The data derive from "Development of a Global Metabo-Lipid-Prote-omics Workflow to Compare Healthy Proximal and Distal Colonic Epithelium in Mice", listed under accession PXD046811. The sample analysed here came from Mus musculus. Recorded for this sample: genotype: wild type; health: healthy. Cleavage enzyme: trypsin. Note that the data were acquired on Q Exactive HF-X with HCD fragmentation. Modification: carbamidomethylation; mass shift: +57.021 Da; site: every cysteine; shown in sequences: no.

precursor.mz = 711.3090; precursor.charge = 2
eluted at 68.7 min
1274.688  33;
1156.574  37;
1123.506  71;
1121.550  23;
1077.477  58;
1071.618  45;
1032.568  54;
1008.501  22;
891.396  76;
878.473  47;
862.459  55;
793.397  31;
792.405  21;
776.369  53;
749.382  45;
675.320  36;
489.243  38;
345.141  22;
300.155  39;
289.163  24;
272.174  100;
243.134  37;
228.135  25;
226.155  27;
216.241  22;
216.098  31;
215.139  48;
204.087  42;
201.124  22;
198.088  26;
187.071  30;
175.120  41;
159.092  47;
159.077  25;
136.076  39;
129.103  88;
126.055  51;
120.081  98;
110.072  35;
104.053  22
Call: ASGEWDTWAENR
P(correct): 99%
Elemental formula: C61H84N18O22
Calculated monoisotopic mass: 1420.6008 Da
Explained intensity: 28%
Bonds covered: 9 of 11
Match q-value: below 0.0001
Source protein: SH3 domain-containing protein 19 (Sh3d19, Q91X43)
Residues: 64-75
Organism: Mus musculus
Observed mass: 1420.603 Da
Residues the ladder does not order: A1-S2, A9-E10
Fragment ions: y1 +R at 175.120, y2 +N at 289.163, y4 +AE at 489.243, y5 +W at 675.320, y6 +T at 776.369, y7 +D at 891.396, y8 +W at 1077.477, b2 +AS at 159.077, b3 +G at 216.098, b4 +E at 345.141, b3-H2O at 198.088, W immonium at 159.092